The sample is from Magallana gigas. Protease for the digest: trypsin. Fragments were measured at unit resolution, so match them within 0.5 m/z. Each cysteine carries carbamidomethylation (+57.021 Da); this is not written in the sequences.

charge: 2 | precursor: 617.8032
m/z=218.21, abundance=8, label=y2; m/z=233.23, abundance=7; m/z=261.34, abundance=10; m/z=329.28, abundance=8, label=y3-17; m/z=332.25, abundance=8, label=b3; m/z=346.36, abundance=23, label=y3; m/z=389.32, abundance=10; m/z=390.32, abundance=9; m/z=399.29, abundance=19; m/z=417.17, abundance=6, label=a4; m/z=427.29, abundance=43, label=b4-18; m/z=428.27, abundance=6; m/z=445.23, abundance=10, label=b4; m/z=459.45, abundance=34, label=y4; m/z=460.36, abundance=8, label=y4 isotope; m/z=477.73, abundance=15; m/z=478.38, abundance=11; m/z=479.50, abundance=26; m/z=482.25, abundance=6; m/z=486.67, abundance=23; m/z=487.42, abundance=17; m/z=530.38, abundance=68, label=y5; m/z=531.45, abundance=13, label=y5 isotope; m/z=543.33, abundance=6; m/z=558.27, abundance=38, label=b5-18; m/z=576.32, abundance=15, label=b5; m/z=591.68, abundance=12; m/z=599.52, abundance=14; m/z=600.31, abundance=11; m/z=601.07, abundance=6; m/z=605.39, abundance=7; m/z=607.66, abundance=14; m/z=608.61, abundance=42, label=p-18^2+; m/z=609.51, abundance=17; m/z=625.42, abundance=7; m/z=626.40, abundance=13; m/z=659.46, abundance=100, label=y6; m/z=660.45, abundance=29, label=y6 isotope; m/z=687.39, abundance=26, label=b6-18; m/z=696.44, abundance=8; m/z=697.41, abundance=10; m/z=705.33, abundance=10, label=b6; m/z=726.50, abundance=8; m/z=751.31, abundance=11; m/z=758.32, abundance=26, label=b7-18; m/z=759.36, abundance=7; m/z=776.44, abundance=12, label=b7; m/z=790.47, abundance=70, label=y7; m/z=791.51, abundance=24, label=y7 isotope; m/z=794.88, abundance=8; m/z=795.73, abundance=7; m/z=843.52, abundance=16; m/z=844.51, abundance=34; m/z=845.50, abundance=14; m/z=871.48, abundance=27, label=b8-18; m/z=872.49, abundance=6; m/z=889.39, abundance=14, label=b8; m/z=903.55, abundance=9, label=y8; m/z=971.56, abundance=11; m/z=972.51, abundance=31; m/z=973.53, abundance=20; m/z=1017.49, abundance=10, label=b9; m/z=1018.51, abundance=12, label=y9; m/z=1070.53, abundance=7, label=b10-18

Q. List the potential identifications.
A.
1. ESDLMEALQAK [0.99]